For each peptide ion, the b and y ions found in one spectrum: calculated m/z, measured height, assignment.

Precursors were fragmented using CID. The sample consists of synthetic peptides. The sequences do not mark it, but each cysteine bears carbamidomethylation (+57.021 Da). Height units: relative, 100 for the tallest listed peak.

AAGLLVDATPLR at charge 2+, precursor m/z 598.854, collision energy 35
200.103	5% <b3>
313.187	21% <b4>
385.256	61% <y3>
386.222	7% <y7²⁺>
426.271	47% <b5>
442.764	3% <y8²⁺>
486.303	43% <y4>
499.306	3% <y9²⁺>
525.340	49% <b6>
527.816	10% <y10²⁺>
557.341	19% <y5>
563.335	4% <y11²⁺>
640.366	11% <b7>
672.367	84% <y6>
711.404	25% <b8>
771.436	100% <y7>
812.451	37% <b9>
884.520	63% <y8>
997.604	2% <y9>
1022.588	3% <b11>
1054.625	3% <y10>

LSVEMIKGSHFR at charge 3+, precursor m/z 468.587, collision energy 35
201.123	9% <b2>
302.154	2% <y5²⁺>
322.187	1% <y2>
366.201	3% <y6²⁺>
422.743	5% <y7²⁺>
429.234	2% <b4>
459.246	5% <y3>
488.263	9% <y8²⁺>
552.785	38% <y9²⁺>
560.275	1% <b5>
602.319	100% <y10²⁺>
603.300	22% <y5>
645.835	85% <y11²⁺>
731.395	1% <y6>

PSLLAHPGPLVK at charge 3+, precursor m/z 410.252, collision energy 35
147.113	9% <y1>
185.092	13% <b2>
228.663	2% <y4²⁺>
246.181	2% <y2>
298.176	7% <b3>
305.700	78% <y6²⁺>
310.182	46% <b6²⁺>
358.708	1% <b7²⁺>
359.265	1% <y3>
374.229	10% <y7²⁺>
387.219	7% <b8²⁺>
435.745	5% <b9²⁺>
456.318	10% <y4>
466.290	23% <y9²⁺>
482.297	20% <b5>
492.287	19% <b10²⁺>
513.340	11% <y5>
522.832	54% <y10²⁺>
541.821	14% <b11²⁺>
566.348	100% <y11²⁺>
610.392	71% <y6>
619.356	25% <b6>
747.451	3% <y7>
818.488	2% <y8>
983.567	2% <b10>

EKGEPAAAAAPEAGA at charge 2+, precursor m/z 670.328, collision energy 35
218.114	2% <y3>
258.145	2% <b2>
444.209	86% <y5>
497.254	7% <b11²⁺>
515.246	44% <y6>
561.775	15% <b12²⁺>
586.283	14% <y7>
597.293	38% <b13²⁺>
612.299	6% <b6>
625.804	29% <b14²⁺>
657.320	13% <y8>
683.336	12% <b7>
728.357	8% <y9>
754.373	19% <b8>
825.410	38% <b9>
896.447	100% <y11>
993.500	1% <b11>
1025.490	1% <y12>
1082.511	3% <y13>
1122.543	10% <b12>
1193.580	1% <b13>

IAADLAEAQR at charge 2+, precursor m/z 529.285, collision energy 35
175.119	4% <y1>
185.128	20% <b2>
256.166	8% <b3>
303.178	9% <y2>
344.193	3% <y6²⁺>
371.193	30% <b4>
374.215	27% <y3>
401.706	3% <y7²⁺>
437.225	16% <y8²⁺>
472.743	19% <y9²⁺>
484.277	100% <b5>
503.257	46% <y4>
555.314	21% <b6>
574.294	83% <y5>
684.356	16% <b7>
687.378	26% <y6>
755.393	10% <b8>
802.405	29% <y7>
873.442	75% <y8>
883.452	9% <b9>
944.480	10% <y9>

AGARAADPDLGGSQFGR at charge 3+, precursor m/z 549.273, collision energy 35
232.140	3% <y2>
297.653	2% <y5²⁺>
326.164	3% <y6²⁺>
354.675	6% <y7²⁺>
379.209	15% <y3>
411.217	15% <y8²⁺>
413.196	11% <b9²⁺>
469.738	100% <b10²⁺>
498.278	55% <b6>
507.267	11% <y4>
517.257	10% <y10²⁺>
526.760	11% <b12²⁺>
570.276	12% <b13²⁺>
574.770	2% <y11²⁺>
594.299	8% <y5>
613.305	14% <b7>
634.305	23% <b14²⁺>
651.321	29% <y6>
708.342	68% <y7>
710.358	3% <b8>
736.350	4% <b16²⁺>
821.426	3% <y8>
825.385	21% <b9>
938.469	7% <b10>
995.490	1% <b11>

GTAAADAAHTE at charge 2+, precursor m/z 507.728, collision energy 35
148.060	8% <y1>
159.076	6% <b2>
230.114	2% <b3>
249.108	19% <y2>
301.151	32% <b4>
357.656	9% <y7²⁺>
372.188	30% <b5>
386.167	53% <y3>
393.175	5% <y8²⁺>
428.693	79% <y9²⁺>
434.201	50% <b10²⁺>
457.204	46% <y4>
479.217	20% <y10²⁺>
487.215	34% <b6>
528.241	25% <y5>
558.252	32% <b7>
629.289	49% <b8>
643.268	94% <y6>
714.305	100% <y7>
766.348	17% <b9>
785.342	36% <y8>
856.380	29% <y9>
867.396	25% <b10>

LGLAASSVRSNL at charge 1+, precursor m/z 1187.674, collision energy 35
489.278	1% <y4>
588.346	2% <y5>
675.378	2% <y6>
699.404	1% <b8>
762.410	3% <y7>
833.448	3% <y8>
855.505	18% <b9>
904.485	3% <y9>
942.537	5% <b10>
1017.569	4% <y10>
1056.580	22% <b11>
1074.590	100% <y11>